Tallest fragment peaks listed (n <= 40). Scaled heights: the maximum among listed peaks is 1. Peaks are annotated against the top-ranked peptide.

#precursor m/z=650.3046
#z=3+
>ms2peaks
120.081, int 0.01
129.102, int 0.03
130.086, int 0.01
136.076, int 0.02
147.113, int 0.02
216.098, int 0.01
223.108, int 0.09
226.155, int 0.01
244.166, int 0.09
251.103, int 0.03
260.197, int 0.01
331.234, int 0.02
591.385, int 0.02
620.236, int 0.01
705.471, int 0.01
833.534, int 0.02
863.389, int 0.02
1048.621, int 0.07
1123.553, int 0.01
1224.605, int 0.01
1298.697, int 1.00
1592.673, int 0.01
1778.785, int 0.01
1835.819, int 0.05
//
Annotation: 120.081 (imm(F)) | 129.102 (y1-H2O) | 130.086 (y1-NH3) | 136.076 (imm(Y)) | 147.113 (y1) | 226.155 (y2-H2O) | 244.166 (y2) | 863.389 (y7) | 1123.553 (y9) | 1224.605 (y10) | 1778.785 (y14) | 1835.819 (y15)
Call: IGDEYFTFITDC(cam)KDPK
Reliability: probable, 90%
Modified residues: carbamidomethylation on C12; Chemical formula: C88H129N19O29S; Precursor error: -0.2 ppm; Explained intensity: 19%; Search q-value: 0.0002; Precursor neutral mass: 1947.892 Da

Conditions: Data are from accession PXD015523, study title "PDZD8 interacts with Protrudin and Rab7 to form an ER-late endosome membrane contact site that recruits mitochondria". Source organism: Homo sapiens. Proteins were proteolysed with trypsin. The spectra were recorded on Q Exactive Plus. Where isotope peaks gave a fragment's charge, it was converted to its singly charged m/z.